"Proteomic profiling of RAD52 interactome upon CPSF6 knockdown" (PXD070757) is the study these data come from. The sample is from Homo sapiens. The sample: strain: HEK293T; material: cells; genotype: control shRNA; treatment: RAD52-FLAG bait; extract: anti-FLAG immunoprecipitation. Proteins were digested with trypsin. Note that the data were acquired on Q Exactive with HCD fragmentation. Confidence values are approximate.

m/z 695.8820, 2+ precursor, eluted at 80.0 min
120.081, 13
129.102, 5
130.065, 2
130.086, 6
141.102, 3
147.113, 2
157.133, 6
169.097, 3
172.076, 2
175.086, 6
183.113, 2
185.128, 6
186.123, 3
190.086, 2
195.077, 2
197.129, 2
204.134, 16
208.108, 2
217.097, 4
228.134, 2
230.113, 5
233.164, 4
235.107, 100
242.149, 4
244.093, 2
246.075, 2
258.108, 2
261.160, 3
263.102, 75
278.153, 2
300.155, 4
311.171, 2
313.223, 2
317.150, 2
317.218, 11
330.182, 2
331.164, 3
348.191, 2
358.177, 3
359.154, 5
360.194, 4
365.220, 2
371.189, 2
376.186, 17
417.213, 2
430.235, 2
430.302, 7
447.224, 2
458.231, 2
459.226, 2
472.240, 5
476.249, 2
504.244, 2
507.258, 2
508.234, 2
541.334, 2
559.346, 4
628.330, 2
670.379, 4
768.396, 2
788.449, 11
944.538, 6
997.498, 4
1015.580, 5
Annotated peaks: none made
Match: unidentified